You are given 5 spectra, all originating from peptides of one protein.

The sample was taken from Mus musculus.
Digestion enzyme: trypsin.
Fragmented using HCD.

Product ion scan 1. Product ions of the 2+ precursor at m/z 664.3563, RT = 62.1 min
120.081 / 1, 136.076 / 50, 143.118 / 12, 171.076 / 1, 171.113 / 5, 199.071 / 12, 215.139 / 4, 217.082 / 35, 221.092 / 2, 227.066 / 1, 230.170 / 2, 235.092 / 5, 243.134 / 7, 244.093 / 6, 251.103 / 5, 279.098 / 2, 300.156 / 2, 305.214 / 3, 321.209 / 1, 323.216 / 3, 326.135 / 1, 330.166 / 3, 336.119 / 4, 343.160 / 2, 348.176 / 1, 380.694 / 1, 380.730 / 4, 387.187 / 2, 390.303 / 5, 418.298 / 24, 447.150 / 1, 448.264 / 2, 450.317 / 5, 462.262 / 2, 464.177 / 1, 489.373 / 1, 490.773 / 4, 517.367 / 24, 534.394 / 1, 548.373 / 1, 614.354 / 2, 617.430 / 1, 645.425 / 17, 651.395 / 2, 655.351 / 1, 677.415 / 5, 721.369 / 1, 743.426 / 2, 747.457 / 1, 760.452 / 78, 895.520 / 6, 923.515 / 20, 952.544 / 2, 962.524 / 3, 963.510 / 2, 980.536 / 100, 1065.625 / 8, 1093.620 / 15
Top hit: [TMTpro]-LVQDYGLES
Assignment confidence: 99%
Explained peaks:
120.081 / 1 ?, 136.076 / 50 imm Y, 143.118 / 12 internal GL-CO, 171.076 / 1 ?, 171.113 / 5 internal GL, 199.071 / 12 ?, 215.139 / 4 internal LE-CO, 217.082 / 35 y2-H2O+, 221.092 / 2 internal YG, 227.066 / 1 ?, 230.170 / 2 ?, 235.092 / 5 y2+, 243.134 / 7 internal LE, 244.093 / 6 internal QD, 251.103 / 5 internal DY-CO, 279.098 / 2 internal DY, 300.156 / 2 internal GLE, 305.214 / 3 intact tag, 321.209 / 1 ?, 323.216 / 3 ?, 326.135 / 1 ?, 330.166 / 3 y3-H2O+, 336.119 / 4 internal DYG, 343.160 / 2 internal VQD, 348.176 / 1 y3+, 380.694 / 1 ?, 380.730 / 4 ?, 387.187 / 2 y4-H2O+, 390.303 / 5 a1+, 418.298 / 24 b1+, 447.150 / 1 ?, 448.264 / 2 ?, 450.317 / 5 ?, 462.262 / 2 ?, 464.177 / 1 internal QDYG, 489.373 / 1 a2+, 490.773 / 4 ?, 517.367 / 24 b2+, 534.394 / 1 ?, 548.373 / 1 ?, 614.354 / 2 ?, 617.430 / 1 a3+, 645.425 / 17 b3+, 651.395 / 2 ?, 655.351 / 1 parent-H2O++, 677.415 / 5 ?, 721.369 / 1 ?, 743.426 / 2 b4-NH3+, 747.457 / 1 ?, 760.452 / 78 b4+, 895.520 / 6 a5+, 923.515 / 20 b5+, 952.544 / 2 a6+, 962.524 / 3 b6-H2O+, 963.510 / 2 b6-NH3+, 980.536 / 100 b6+, 1065.625 / 8 a7+, 1093.620 / 15 b7+

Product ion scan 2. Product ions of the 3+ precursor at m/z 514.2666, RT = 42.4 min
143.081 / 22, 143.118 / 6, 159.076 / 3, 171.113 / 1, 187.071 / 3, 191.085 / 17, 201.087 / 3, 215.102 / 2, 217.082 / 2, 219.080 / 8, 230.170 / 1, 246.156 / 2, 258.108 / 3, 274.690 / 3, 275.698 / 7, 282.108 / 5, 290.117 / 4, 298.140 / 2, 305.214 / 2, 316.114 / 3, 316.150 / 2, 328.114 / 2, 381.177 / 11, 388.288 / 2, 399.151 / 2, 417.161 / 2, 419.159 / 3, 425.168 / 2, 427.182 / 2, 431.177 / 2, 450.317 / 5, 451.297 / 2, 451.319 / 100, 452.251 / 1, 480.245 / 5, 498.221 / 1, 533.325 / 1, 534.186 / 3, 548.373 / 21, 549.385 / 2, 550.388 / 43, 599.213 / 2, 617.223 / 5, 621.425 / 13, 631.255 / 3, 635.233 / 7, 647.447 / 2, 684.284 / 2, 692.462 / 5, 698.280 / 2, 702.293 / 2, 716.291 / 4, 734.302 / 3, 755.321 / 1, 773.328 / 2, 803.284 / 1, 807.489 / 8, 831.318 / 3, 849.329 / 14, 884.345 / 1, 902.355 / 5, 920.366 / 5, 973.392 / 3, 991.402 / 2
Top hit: SMAEDTVDAAVK[TMTpro]
Assignment confidence: 99%
Explained peaks:
143.081 / 22 internal AA, 143.118 / 6 internal AV-CO, 159.076 / 3 internal DA-CO, 171.113 / 1 internal AV, 187.071 / 3 internal DA, 191.085 / 17 a2+, 201.087 / 3 internal AE, 215.102 / 2 internal VD, 217.082 / 2 internal DT, 219.080 / 8 b2+, 230.170 / 1 ?, 246.156 / 2 ?, 258.108 / 3 internal DAA, 274.690 / 3 ?, 275.698 / 7 y2++, 282.108 / 5 ?, 290.117 / 4 b3+, 298.140 / 2 internal DTV-H2O, 305.214 / 2 intact tag, 316.114 / 3 internal AED, 316.150 / 2 internal DTV, 328.114 / 2 ?, 381.177 / 11 ?, 388.288 / 2 ?, 399.151 / 2 ?, 417.161 / 2 internal AEDT, 419.159 / 3 b4+, 425.168 / 2 ?, 427.182 / 2 ?, 431.177 / 2 internal DTVD, 450.317 / 5 ?, 451.297 / 2 ?, 451.319 / 100 y1+, 452.251 / 1 ?, 480.245 / 5 ?, 498.221 / 1 ?, 533.325 / 1 ?, 534.186 / 3 b5+, 548.373 / 21 ?, 549.385 / 2 ?, 550.388 / 43 y2+, 599.213 / 2 ?, 617.223 / 5 b6-H2O+, 621.425 / 13 y3+, 631.255 / 3 ?, 635.233 / 7 b6+, 647.447 / 2 ?, 684.284 / 2 ?, 692.462 / 5 y4+, 698.280 / 2 ?, 702.293 / 2 ?, 716.291 / 4 b7-H2O+, 734.302 / 3 b7+, 755.321 / 1 ?, 773.328 / 2 ?, 803.284 / 1 ?, 807.489 / 8 y5+, 831.318 / 3 b8-H2O+, 849.329 / 14 b8+, 884.345 / 1 ?, 902.355 / 5 b9-H2O+, 920.366 / 5 b9+, 973.392 / 3 b10-H2O+, 991.402 / 2 b10+

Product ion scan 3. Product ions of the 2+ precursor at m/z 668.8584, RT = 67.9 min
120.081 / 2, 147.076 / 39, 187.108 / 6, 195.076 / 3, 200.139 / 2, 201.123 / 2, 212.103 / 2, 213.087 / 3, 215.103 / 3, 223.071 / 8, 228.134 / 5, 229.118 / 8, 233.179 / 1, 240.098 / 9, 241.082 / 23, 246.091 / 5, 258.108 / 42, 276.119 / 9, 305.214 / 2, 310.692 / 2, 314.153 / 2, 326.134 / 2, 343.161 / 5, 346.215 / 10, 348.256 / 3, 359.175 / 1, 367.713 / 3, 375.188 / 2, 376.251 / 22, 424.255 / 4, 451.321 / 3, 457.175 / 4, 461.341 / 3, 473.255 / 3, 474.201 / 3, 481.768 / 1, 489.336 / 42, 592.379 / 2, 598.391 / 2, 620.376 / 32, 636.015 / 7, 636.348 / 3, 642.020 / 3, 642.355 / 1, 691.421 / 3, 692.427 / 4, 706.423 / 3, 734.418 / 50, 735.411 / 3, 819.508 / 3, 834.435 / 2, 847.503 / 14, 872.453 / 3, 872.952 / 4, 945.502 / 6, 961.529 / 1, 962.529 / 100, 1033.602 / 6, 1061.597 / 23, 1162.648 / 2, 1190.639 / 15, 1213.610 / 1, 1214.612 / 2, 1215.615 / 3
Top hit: [TMTpro]-AIMNLDVEQ
Assignment confidence: 99%
Explained peaks:
120.081 / 2 ?, 147.076 / 39 y1+, 187.108 / 6 internal DV-CO, 195.076 / 3 ?, 200.139 / 2 internal NL-CO, 201.123 / 2 internal LD-CO, 212.103 / 2 ?, 213.087 / 3 ?, 215.103 / 3 internal DV, 223.071 / 8 ?, 228.134 / 5 internal NL, 229.118 / 8 internal LD, 233.179 / 1 ?, 240.098 / 9 ?, 241.082 / 23 ?, 246.091 / 5 internal MN, 258.108 / 42 y2-H2O+, 276.119 / 9 y2+, 305.214 / 2 intact tag, 310.692 / 2 ?, 314.153 / 2 ?, 326.134 / 2 ?, 343.161 / 5 internal NLD, 346.215 / 10 ?, 348.256 / 3 a1+, 359.175 / 1 internal IMN, 367.713 / 3 ?, 375.188 / 2 y3+, 376.251 / 22 b1+, 424.255 / 4 ?, 451.321 / 3 ?, 457.175 / 4 ?, 461.341 / 3 a2+, 473.255 / 3 ?, 474.201 / 3 internal MNLD, 481.768 / 1 ?, 489.336 / 42 b2+, 592.379 / 2 a3+, 598.391 / 2 ?, 620.376 / 32 b3+, 636.015 / 7 ?, 636.348 / 3 ?, 642.020 / 3 ?, 642.355 / 1 ?, 691.421 / 3 ?, 692.427 / 4 ?, 706.423 / 3 a4+, 734.418 / 50 b4+, 735.411 / 3 ?, 819.508 / 3 a5+, 834.435 / 2 ?, 847.503 / 14 b5+, 872.453 / 3 ?, 872.952 / 4 ?, 945.502 / 6 b6-NH3+, 961.529 / 1 ?, 962.529 / 100 b6+, 1033.602 / 6 a7+, 1061.597 / 23 b7+, 1162.648 / 2 a8+, 1190.639 / 15 b8+, 1213.610 / 1 ?, 1214.612 / 2 ?, 1215.615 / 3 ?

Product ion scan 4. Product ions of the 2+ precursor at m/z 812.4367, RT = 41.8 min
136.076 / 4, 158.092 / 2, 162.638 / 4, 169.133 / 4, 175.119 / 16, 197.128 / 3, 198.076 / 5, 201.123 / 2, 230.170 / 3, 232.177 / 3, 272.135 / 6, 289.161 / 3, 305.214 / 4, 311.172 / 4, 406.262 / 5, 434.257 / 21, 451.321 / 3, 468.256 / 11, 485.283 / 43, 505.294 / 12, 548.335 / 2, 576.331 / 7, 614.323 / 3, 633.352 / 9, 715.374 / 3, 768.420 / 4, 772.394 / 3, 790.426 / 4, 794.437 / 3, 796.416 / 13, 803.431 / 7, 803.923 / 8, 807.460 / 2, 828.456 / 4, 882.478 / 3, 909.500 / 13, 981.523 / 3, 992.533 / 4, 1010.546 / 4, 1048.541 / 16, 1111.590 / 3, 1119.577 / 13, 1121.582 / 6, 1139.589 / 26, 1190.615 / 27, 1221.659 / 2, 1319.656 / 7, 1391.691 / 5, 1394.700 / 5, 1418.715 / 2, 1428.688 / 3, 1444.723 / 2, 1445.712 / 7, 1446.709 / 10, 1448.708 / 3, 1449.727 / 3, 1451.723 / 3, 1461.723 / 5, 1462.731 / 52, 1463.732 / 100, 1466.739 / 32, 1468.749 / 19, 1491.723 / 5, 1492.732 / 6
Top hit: [TMTpro]-EAAGYLTEPVNR
Assignment confidence: 99%
Explained peaks:
136.076 / 4 imm Y, 158.092 / 2 y1-NH3+, 162.638 / 4 ?, 169.133 / 4 internal PV-CO, 175.119 / 16 y1+, 197.128 / 3 internal PV, 198.076 / 5 ?, 201.123 / 2 ?, 230.170 / 3 ?, 232.177 / 3 ?, 272.135 / 6 y2-NH3+, 289.161 / 3 y2+, 305.214 / 4 intact tag, 311.172 / 4 internal PVN, 406.262 / 5 a1+, 434.257 / 21 b1+, 451.321 / 3 ?, 468.256 / 11 y4-NH3+, 485.283 / 43 y4+, 505.294 / 12 b2+, 548.335 / 2 a3+, 576.331 / 7 b3+, 614.323 / 3 y5+, 633.352 / 9 b4+, 715.374 / 3 y6+, 768.420 / 4 a5+, 772.394 / 3 ?, 790.426 / 4 ?, 794.437 / 3 ?, 796.416 / 13 b5+, 803.431 / 7 parent-H2O++, 803.923 / 8 parent-NH3++, 807.460 / 2 ?, 828.456 / 4 y7+, 882.478 / 3 ?, 909.500 / 13 b6+, 981.523 / 3 ?, 992.533 / 4 b7-H2O+, 1010.546 / 4 b7+, 1048.541 / 16 y9+, 1111.590 / 3 a8+, 1119.577 / 13 y10+, 1121.582 / 6 b8-H2O+, 1139.589 / 26 b8+, 1190.615 / 27 y11+, 1221.659 / 2 ?, 1319.656 / 7 ?, 1391.691 / 5 ?, 1394.700 / 5 ?, 1418.715 / 2 ?, 1428.688 / 3 ?, 1444.723 / 2 ?, 1445.712 / 7 ?, 1446.709 / 10 ?, 1448.708 / 3 ?, 1449.727 / 3 ?, 1451.723 / 3 ?, 1461.723 / 5 ?, 1462.731 / 52 ?, 1463.732 / 100 ?, 1466.739 / 32 ?, 1468.749 / 19 ?, 1491.723 / 5 ?, 1492.732 / 6 ?

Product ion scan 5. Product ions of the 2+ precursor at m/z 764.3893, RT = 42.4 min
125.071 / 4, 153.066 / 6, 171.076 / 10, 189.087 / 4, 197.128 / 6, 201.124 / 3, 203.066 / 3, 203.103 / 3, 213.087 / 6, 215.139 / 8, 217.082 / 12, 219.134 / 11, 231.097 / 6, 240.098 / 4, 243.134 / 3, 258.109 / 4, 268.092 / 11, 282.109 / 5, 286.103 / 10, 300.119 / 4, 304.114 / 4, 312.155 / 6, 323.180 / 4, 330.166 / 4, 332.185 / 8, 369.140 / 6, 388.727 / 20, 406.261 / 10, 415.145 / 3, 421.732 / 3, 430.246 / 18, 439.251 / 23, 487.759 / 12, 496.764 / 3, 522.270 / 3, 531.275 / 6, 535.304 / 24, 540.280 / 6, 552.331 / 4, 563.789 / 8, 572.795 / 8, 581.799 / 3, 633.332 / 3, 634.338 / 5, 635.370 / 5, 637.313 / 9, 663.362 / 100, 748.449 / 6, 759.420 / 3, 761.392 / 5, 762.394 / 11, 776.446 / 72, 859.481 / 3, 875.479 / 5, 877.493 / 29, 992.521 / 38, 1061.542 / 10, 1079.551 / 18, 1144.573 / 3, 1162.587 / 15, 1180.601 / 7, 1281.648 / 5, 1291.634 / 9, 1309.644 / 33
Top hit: [TMTpro]-TEQLTDSTEIS
Assignment confidence: 99%
Explained peaks:
125.071 / 4 ?, 153.066 / 6 ?, 171.076 / 10 internal ST-H2O, 189.087 / 4 internal ST, 197.128 / 6 internal LT-H2O, 201.124 / 3 y2-H2O+, 203.066 / 3 internal DS, 203.103 / 3 internal TE-CO, 213.087 / 6 internal TE-H2O, 215.139 / 8 internal LT, 217.082 / 12 internal TD, 219.134 / 11 y2+, 231.097 / 6 internal TE, 240.098 / 4 internal EQ-H2O, 243.134 / 3 internal EI, 258.109 / 4 internal EQ, 268.092 / 11 ?, 282.109 / 5 ?, 286.103 / 10 internal TDS-H2O, 300.119 / 4 ?, 304.114 / 4 internal TDS, 312.155 / 6 ?, 323.180 / 4 ?, 330.166 / 4 y3-H2O+, 332.185 / 8 ?, 369.140 / 6 ?, 388.727 / 20 ?, 406.261 / 10 b1+, 415.145 / 3 ?, 421.732 / 3 ?, 430.246 / 18 ?, 439.251 / 23 ?, 487.759 / 12 ?, 496.764 / 3 ?, 522.270 / 3 ?, 531.275 / 6 ?, 535.304 / 24 b2+, 540.280 / 6 ?, 552.331 / 4 ?, 563.789 / 8 ?, 572.795 / 8 ?, 581.799 / 3 ?, 633.332 / 3 ?, 634.338 / 5 ?, 635.370 / 5 a3+, 637.313 / 9 ?, 663.362 / 100 b3+, 748.449 / 6 a4+, 759.420 / 3 b4-NH3+, 761.392 / 5 ?, 762.394 / 11 ?, 776.446 / 72 b4+, 859.481 / 3 b5-H2O+, 875.479 / 5 ?, 877.493 / 29 b5+, 992.521 / 38 b6+, 1061.542 / 10 b7-H2O+, 1079.551 / 18 b7+, 1144.573 / 3 ?, 1162.587 / 15 b8-H2O+, 1180.601 / 7 b8+, 1281.648 / 5 a9+, 1291.634 / 9 b9-H2O+, 1309.644 / 33 b9+

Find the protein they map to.
Glycerol-3-phosphate dehydrogenase, mitochondrial (Gpd2, Q64521).

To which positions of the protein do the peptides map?
EAAGYLTEPVNR (41-52), AIMNLDVEQ (125-133), SMAEDTVDAAVK (442-453), LVQDYGLES (483-491), TEQLTDSTEIS (609-619).

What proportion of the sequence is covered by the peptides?
The protein has 727 residues and they cover 53 of them (7%).